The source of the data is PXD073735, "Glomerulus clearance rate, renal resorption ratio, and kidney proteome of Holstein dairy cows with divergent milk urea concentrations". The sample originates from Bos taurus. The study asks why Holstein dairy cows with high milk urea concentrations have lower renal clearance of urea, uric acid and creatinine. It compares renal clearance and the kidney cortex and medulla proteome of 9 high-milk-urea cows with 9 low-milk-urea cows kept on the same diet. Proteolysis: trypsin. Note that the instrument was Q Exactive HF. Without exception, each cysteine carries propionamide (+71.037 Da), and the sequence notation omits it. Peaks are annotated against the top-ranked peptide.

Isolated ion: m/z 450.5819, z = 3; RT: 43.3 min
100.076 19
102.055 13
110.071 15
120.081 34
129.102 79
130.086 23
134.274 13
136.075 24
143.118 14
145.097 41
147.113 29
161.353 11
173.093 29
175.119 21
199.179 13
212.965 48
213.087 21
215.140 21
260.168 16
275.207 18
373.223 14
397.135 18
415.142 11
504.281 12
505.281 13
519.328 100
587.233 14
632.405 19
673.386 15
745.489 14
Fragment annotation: 147.113 -> y1 +K, 275.207 -> y2 +K, 519.328 -> y4 +PF, 260.168 -> y4²⁺, 632.405 -> y5 +L, 745.489 -> y6 +L, 173.093 -> b2 +AT, 129.102 -> y1-H2O, 130.086 -> y1-NH3, 587.233 -> b6-H2O, 145.097 -> a2, 215.140 -> int(TL), 373.223 -> int(PFK), 102.055 -> E immonium, 120.081 -> F immonium
Ranking:
- ATEDSTLLPFKK (prob. 99%)
Mods: none | Formula: C61H100N14O20 | Precursor error: +0.0 ppm | Share of listed intensity explained: 63% | Bonds covered: 6 of 11 | Source protein: Unconventional myosin-VIIb (MYO7B, A0AAA9T0J5) | Location: 1538-1549 | Taxon: Bos taurus | Neutral mass: 1348.724 Da